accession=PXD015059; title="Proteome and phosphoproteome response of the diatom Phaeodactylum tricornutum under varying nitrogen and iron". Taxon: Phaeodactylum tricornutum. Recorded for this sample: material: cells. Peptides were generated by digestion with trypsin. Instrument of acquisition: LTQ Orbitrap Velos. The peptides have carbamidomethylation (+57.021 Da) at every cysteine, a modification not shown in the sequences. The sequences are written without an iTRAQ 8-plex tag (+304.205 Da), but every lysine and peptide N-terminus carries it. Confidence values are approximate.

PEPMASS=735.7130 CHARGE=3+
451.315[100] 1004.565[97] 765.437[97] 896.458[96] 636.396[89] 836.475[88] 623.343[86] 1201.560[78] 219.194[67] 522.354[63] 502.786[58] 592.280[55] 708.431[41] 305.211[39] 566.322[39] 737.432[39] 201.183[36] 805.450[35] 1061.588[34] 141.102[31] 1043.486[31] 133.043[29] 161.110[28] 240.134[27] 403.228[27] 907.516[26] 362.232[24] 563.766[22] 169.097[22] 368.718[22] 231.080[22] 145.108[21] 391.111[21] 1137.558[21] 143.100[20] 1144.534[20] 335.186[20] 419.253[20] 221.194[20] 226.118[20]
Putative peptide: GGFGLCM(ox)TGPAAENAK
ID confidence: 99%
Mods: oxidation on M7
Explained intensity: 71%
Protein: Uncharacterized protein (PTTT1_LOCUS53297, A0A8J9XAC6)
Protein positions: 153-168
Protein's organism: Phaeodactylum tricornutum
Observed mass: 2204.117 Da
Assigned peaks:
451.315 → y1
522.354 → y2
636.396 → y3
765.437 → y4
836.475 → y5
907.516 → y6
1004.565 → y7
502.786 → y7++
1061.588 → y8
362.232 → b1
419.253 → b2
566.322 → b3
623.343 → b4
896.458 → b6
1043.486 → b7
1144.534 → b8
1201.560 → b9
1137.558 → b9-CH4SO
141.102 → int PA-CO
169.097 → int PA
226.118 → int GPA
240.134 → int PAA
133.043 → immonium C(cam)
305.211 → intact tag